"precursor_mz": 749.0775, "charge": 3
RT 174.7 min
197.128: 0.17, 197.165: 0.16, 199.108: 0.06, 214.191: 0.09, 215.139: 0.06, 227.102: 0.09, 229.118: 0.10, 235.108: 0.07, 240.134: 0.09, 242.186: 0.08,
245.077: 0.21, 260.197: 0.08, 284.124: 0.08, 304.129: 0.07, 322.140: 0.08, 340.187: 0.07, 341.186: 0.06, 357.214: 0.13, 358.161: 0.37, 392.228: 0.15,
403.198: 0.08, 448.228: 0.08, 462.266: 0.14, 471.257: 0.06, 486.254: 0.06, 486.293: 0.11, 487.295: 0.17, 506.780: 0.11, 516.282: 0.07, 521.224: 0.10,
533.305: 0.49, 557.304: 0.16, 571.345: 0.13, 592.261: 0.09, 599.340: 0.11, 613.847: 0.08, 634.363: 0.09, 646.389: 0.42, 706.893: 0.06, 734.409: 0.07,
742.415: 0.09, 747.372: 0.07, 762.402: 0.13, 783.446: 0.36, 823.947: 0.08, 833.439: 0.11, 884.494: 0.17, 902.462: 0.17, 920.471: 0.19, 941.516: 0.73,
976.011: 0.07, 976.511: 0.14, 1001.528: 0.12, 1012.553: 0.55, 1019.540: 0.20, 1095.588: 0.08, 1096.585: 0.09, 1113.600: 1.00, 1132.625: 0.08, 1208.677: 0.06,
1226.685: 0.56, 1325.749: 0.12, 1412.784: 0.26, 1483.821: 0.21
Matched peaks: y11+ (1113.60), y9+ (941.52), y12+ (1226.69), y10+ (1012.55), y5+ (533.31), y6+ (646.39), internal IDE (358.16), y7+ (783.45), y14+ (1412.78), internal DE (245.08), y15+ (1483.82), b9+ (1019.54), b8+ (920.47), b8-H2O+ (902.46), y8+ (884.49), internal IT-H2O (197.13), y11++ (557.30), y7++ (392.23), y4+ (462.27), a5+ (571.35), b6+ (762.40), b3+ (357.21), y13+ (1325.75), b9-H2O+ (1001.53), b5+ (599.34), y10++ (506.78), b7+ (833.44), internal DELY (521.22), internal ID (229.12), y11-H2O+ isotope (1096.59), a2+ (214.19), y15++ (742.42), y16++ (823.95), b2+ (242.19), y12++ (613.85), internal YAS (322.14), y11-H2O+ (1095.59), b10+ (1132.63), b3-NH3+ (340.19), y5-NH3+ (516.28), internal YA (235.11), internal YAS-H2O (304.13), a6+ (734.41), y14++ (706.89), internal IT (215.14), y9++ (471.26), y12-H2O+ (1208.68), b4+ (486.25)
Interpretation: KIDELYASVITAGTHLASSIR
Chance of being right: 0.99
Modified residues: none; Molecular formula: C99H165N27O32; Monoisotopic mass: 2244.2114 Da; Precursor error: -0.3 ppm; Intensity explained: 86%; Bond coverage: 16 of 20; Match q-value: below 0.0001; Protein: UDP-glucose/GDP-mannose dehydrogenase family protein (CT0227, Q8KFU4); Protein positions: 191-211; Residues whose order the peaks leave open: K1-I2, S18-R21

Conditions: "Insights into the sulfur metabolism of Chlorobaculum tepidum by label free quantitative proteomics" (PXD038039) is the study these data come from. Species: Chlorobaculum tepidum TLS. Recorded for this sample: material: whole cell lysate; time: 40 hours post incubation. Proteins were subjected to digestion with trypsin. Dissociation method: HCD.